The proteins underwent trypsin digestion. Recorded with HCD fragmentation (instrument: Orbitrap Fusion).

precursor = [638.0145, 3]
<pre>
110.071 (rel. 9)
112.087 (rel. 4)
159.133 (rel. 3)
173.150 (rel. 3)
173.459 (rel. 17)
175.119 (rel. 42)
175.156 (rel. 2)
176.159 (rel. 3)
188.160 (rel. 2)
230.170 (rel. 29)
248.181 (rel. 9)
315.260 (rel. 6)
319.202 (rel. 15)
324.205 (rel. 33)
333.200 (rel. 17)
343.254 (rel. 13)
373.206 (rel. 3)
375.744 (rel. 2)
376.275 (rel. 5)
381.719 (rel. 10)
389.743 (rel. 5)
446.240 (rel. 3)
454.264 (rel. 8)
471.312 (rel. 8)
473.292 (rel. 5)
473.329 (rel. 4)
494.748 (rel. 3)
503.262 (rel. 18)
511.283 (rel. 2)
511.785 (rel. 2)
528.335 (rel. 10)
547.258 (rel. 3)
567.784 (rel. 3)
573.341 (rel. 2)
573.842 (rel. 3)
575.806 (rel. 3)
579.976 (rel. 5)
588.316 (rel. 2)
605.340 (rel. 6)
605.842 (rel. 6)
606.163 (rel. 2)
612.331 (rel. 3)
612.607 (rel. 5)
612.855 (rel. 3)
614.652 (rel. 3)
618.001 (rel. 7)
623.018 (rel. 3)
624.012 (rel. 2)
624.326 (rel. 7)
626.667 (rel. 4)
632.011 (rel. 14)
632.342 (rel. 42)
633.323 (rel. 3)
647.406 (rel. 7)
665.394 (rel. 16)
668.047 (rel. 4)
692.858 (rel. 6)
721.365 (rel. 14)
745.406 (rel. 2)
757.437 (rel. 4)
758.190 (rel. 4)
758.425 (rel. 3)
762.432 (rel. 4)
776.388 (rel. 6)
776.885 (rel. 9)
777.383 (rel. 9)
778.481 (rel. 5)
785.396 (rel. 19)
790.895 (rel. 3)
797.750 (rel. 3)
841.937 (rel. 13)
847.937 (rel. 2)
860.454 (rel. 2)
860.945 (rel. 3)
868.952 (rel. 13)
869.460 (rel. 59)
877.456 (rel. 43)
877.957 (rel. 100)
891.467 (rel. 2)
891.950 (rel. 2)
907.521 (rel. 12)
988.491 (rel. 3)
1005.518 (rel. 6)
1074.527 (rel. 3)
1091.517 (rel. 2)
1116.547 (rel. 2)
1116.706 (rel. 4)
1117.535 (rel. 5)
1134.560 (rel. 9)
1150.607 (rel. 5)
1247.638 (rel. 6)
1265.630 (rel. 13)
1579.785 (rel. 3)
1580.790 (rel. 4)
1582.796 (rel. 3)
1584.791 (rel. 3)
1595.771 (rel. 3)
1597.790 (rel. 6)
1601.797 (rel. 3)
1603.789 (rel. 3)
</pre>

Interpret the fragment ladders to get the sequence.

The precursor is at m/z 638.0145, its charge is 3+, and its neutral mass is 1911.022 Da.

The y series goes from the C-terminus, and its starting value is water plus a proton (19.018):
y1 175.119: +156.101 = R
y3 647.406: +472.287 = a gap (could be D + K(+229.16), in either order)
y4 762.432: +115.026 = D
y5 891.467: +129.035 = E
y6 1005.518: +114.051 = N
y7 1134.560: +129.042 = E
y8 1247.638: +113.078 = L/I
The last y ion falls 664.39 short of MH+, which corresponds to an open gap

b ladder (N-terminus first), start = proton (1.007):
b1 343.254: +342.247 = L/I with the terminal +229.16
b2 471.312: +128.058 = Q
b3 528.335: +57.023 = G
b4 665.394: +137.059 = H
b5 778.481: +113.087 = L/I
b6 907.521: +129.040 = E
b8 1150.607: +243.086 = a gap (could be D + Q, or E + N, or G + W, in either order)
b9 1265.630: +115.023 = D
Last b ion to whole peptide (MH+, less water): 628.39 = an open gap

What the steps support is (tmt)-LQGHLENED{472.287}R; they leave the rest open. Any L could be I.

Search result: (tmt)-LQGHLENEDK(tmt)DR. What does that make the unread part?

- K(tmt)D: calculated 472.285, observed 472.287
Whole peptide: calculated 1911.022 Da, measured 1911.022.

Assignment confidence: confident, 99%
Fragment ions:
mz,ion
110.071,immonium H
112.087,immonium R-NH3
175.119,y1
230.170,cleaved tag
315.260,a1
324.205,y3^2
333.200,b4^2
343.254,b1
373.206,y4-NH3^2
381.719,y4^2
389.743,b5^2
446.240,y5^2
454.264,b6^2
471.312,b2
473.292,int. DK(tmt)
494.748,y6-NH3^2
503.262,y6^2
511.283,b7^2
511.785,b7^2+i
528.335,b3
567.784,y7^2
575.806,b8^2
588.316,int. DK(tmt)D
624.326,y8^2
632.011,parent-H2O^3
632.342,parent-NH3^3
633.323,b9^2
647.406,y3
665.394,b4
692.858,y9^2
721.365,y10^2
745.406,y4-NH3
762.432,y4
776.388,y11-H2O^2
776.885,y11-NH3^2
777.383,y11-NH3^2+i
778.481,b5
785.396,y11^2
860.454,b11-H2O^2
860.945,b11-NH3^2
869.460,b11^2
891.467,y5
907.521,b6
988.491,y6-NH3
1005.518,y6
1116.547,y7-H2O
1117.535,y7-NH3
1134.560,y7
1150.607,b8
1247.638,y8
1265.630,b9